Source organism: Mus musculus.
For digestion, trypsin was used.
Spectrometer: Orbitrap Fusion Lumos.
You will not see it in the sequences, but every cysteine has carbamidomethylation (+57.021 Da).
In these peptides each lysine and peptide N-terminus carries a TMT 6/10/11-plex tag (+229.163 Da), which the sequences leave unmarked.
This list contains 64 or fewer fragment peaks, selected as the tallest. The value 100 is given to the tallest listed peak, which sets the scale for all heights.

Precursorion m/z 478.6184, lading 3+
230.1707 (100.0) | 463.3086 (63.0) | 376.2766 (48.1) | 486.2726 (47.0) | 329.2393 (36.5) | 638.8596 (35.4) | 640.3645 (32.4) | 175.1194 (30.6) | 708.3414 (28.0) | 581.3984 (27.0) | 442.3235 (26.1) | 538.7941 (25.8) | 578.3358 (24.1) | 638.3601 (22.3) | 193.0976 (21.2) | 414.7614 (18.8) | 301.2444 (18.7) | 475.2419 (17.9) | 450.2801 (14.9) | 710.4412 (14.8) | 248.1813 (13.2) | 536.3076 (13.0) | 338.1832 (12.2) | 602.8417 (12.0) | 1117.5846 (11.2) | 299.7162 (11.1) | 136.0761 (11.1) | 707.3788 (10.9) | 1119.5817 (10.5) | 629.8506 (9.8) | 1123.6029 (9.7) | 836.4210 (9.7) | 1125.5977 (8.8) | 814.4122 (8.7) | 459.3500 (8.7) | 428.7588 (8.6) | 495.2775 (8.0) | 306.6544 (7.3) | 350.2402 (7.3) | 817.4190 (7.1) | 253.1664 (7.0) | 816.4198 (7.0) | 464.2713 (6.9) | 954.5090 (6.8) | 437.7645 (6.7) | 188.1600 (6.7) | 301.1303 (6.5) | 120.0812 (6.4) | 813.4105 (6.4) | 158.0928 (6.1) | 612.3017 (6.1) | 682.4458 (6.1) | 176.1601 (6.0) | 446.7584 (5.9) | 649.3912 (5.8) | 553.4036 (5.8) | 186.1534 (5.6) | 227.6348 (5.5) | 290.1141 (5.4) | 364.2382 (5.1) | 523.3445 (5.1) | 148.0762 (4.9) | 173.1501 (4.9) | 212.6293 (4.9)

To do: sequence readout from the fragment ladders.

The uncharged mass of the precursor at m/z 478.6184 (3+) is 1432.833 Da.

y ions read from the C-terminal end; the starting point is water plus a proton (19.018):
y1 376.2766: +357.2588 = K(+229.16)
y2 463.3086: +87.0320 = S
y3 578.3358: +115.0272 = D
y4 707.3788: +129.0430 = E
y5 836.4210: +129.0422 = E
The gap from the last y ion to the whole peptide (MH+) is 597.42, which corresponds to a gap, left open

b ladder from the N-terminus, baseline proton = 1.007:
b1 329.2393: +328.2320 = V with the terminal +229.16
b2 442.3235: +113.0842 = L/I

Across the two ladders, b 442.3235 to the complement of y 836.4210: 156.10 = R

The matched peptide reads VLREEDSK and has a calculated mass of 1432.829 Da. The ladders do not distinguish L from I.

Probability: 0.99
Annotation: 230.1707: tag ion, 463.3086: y2, 376.2766: y1, 486.2726: b6 2+, 329.2393: b1, 581.3984: b3-NH3, 442.3235: b2, 578.3358: y3, 301.2444: a1, 710.4412: b4-NH3, 299.7162: b3 2+, 707.3788: y4, 836.4210: y5, 428.7588: b5 2+, 954.5090: b6-NH3, 364.2382: b4 2+